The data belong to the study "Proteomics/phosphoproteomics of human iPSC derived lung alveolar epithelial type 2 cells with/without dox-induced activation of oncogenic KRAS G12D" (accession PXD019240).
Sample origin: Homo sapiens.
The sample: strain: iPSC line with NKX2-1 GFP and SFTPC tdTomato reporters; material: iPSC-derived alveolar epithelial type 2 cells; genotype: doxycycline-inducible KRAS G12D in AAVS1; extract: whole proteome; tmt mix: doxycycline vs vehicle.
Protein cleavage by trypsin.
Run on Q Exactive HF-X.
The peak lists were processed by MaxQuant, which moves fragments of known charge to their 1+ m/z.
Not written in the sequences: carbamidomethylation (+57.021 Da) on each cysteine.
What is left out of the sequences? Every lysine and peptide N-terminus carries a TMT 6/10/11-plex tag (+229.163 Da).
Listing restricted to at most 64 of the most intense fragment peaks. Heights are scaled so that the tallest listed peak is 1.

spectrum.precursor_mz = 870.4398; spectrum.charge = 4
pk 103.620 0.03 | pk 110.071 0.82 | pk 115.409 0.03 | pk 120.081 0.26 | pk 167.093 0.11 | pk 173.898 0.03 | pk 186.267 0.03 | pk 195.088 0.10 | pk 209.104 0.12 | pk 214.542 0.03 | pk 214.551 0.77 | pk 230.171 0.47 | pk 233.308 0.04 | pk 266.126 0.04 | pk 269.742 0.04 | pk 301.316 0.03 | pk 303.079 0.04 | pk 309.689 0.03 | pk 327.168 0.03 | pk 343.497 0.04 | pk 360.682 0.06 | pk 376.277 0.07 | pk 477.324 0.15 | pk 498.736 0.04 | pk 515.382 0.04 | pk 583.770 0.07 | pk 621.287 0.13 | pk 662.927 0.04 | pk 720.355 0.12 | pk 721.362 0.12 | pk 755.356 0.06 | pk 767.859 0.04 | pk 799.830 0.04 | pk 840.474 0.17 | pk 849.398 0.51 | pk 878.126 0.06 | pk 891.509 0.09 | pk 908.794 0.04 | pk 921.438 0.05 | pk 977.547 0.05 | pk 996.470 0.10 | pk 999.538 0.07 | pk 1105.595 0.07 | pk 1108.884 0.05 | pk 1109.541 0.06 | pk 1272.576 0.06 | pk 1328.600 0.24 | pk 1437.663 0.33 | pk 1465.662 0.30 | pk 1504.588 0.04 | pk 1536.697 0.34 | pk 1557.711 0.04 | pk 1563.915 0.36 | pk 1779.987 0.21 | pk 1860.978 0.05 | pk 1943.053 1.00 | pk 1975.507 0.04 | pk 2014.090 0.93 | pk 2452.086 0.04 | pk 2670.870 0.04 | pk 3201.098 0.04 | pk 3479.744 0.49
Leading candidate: SCSGVEFSTSGHAYTDTGKASGNLETK
P(correct): 90%
Other candidates: none close
Mods: only the fixed ones
Molecular formula: C139[13C]12H239N36[15N]3O52S
Calculated monoisotopic mass: 3477.7291 Da
Precursor mass error: +0.3 ppm
Share of listed intensity explained: 68%
Cleavages seen: 12 of 26
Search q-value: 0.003
Protein: Non-selective voltage-gated ion channel VDAC3 (VDAC3, Q9Y277)
Location: 35-61
Organism: Homo sapiens
Residues the ladder does not order: S1-G4, S8-G11, T15-D16, T17-A20, S21-E25
Assigned peaks:
* 1943.053 = y14
* 2014.090 = y15
* 110.071 = Imm-H
* 849.398 = b6
* 230.171 = whole tag
* 1563.915 = y11
* 1536.697 = b13
* 1437.663 = a12
* 1465.662 = b12
* 120.081 = Imm-F
* 1328.600 = b11
* 1779.987 = y13
* 477.324 = y2
* 621.287 = b4
* 209.104 = internal HA
* 720.355 = b5
* 167.093 = internal GH-CO
* 195.088 = internal GH
* 996.470 = b7
* 376.277 = y1
* 977.547 = y7
* 266.126 = internal GHA